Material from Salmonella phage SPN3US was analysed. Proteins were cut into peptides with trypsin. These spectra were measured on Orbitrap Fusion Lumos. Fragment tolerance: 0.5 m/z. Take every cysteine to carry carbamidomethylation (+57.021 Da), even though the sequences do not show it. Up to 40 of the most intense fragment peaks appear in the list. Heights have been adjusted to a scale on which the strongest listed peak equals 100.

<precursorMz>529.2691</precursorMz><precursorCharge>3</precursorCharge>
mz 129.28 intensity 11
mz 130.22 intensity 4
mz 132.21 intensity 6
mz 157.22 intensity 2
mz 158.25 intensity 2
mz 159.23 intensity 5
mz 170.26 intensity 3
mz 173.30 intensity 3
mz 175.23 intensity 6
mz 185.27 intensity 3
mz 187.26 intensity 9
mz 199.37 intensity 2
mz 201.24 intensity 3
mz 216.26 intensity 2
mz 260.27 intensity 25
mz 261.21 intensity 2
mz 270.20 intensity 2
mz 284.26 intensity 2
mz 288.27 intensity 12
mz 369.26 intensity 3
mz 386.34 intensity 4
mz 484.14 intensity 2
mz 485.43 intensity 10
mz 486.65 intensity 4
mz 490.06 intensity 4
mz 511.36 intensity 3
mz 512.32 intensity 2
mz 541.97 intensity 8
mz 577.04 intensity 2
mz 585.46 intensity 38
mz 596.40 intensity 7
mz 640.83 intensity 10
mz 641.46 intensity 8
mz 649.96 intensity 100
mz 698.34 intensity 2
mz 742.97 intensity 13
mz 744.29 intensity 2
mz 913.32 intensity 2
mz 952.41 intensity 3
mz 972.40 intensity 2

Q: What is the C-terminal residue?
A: Arginine [R].

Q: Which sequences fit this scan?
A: TWESLGCRPLPNR
How sure: confident
Next best: none

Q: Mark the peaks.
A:
y1 +R: 175.23
y3 +PN: 386.34
y5 +PL: 596.40
y8(2+) +GCR: 485.43
y9(2+) +L: 541.97
y10(2+) +S: 585.46
y12(2+) +WE: 742.97
b2 +TW: 288.27
y1-18: 157.22
y3-17: 369.26
b2-18: 270.20
a2: 260.27
imm. W: 159.23

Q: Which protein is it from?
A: dihydrofolate reductase (SPN3US_0058, G5DEF1), residues 39 to 51.